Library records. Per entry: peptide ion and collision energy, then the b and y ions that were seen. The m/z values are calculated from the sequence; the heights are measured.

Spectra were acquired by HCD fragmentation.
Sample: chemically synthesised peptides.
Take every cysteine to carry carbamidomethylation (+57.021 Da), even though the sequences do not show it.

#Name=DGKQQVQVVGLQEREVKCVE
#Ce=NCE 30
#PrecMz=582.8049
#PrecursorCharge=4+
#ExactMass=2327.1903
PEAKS
148.060 190 y1; 173.056 30 b2; 247.129 50 y2; 279.138 110 b5^2+; 301.151 30 b3;
328.672 160 b6^2+; 392.701 270 b7^2+; 407.159 160 y3; 429.209 50 b4; 442.235 110 b8^2+;
460.237 20 y7^2+; 482.585 90 y12^3+; 491.769 20 b9^2+; 515.608 30 y13^3+; 535.254 130 y4;
557.268 500 b5; 588.788 60 y9^2+; 634.323 30 y5; 645.330 70 y10^2+; 656.336 290 b6;
673.840 1000 y11^2+; 705.373 30 b13^2+; 723.375 930 y12^2+; 738.395 40 y19^3+; 772.909 630 y13^2+;
784.395 200 b7; 836.938 240 y14^2+; 883.463 90 b8

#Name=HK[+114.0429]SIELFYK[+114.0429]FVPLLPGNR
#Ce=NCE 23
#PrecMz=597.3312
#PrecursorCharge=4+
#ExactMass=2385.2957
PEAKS
222.122 420 y4^2+; 278.664 40 y5^2+; 346.183 40 y3; 355.185 10 b5^2+; 380.204 10 b2;
383.732 200 y7^2+; 411.727 40 b6^2+; 443.236 1000 y4; 485.261 60 b7^2+; 507.933 10 b10^3+;
540.956 60 b11^3+; 556.320 120 y5; 566.793 40 b8^2+; 573.307 100 b12^3+; 580.320 20 b4;
611.002 70 b13^3+; 648.696 50 b14^3+; 669.404 30 y6; 687.862 20 b9^2+; 761.396 60 b10^2+;
766.457 160 y7; 782.935 60 y12^2+; 810.930 280 b11^2+; 822.447 50 b6; 839.477 20 y13^2+;
859.457 20 b12^2+; 915.999 490 b13^2+; 969.515 40 b7; 972.541 170 b14^2+; 1132.579 30 b8

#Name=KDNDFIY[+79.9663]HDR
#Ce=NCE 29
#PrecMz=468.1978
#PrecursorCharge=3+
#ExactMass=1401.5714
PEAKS
175.119 220 y1; 214.106 130 y3^2+; 244.129 30 b2; 290.146 180 y2; 335.621 210 y4^2+;
358.172 30 b3; 392.163 110 y5^2+; 427.205 380 y3; 465.697 230 y6^2+; 473.199 220 b4;
523.211 130 y7^2+; 580.232 140 y8^2+; 614.737 30 b9^2+; 620.267 200 b5; 637.746 400 y9^2+;
670.234 1000 y4; 733.352 80 b6; 783.319 300 y5; 930.387 130 y6; 1045.414 60 y7

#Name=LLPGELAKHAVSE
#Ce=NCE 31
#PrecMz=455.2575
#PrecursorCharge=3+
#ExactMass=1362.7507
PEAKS
148.060 120 y1; 227.175 240 b2; 235.092 330 y2; 334.161 30 y3; 405.198 10 y4;
492.261 20 y9^2+; 520.772 100 y10^2+; 542.257 100 y5; 569.299 1000 y11^2+; 625.841 20 y12^2+;
670.352 60 y6; 741.389 100 y7; 854.473 60 y8; 983.516 30 y9; 1040.537 80 y10

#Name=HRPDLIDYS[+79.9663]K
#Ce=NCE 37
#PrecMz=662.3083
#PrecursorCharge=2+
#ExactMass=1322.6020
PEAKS
147.113 120 y1; 294.167 390 b2; 310.169 70 b5^2+; 424.225 170 b7^2+; 506.247 450 b4;
619.331 310 b5; 732.415 260 b6; 847.442 1000 b7; 1010.505 80 b8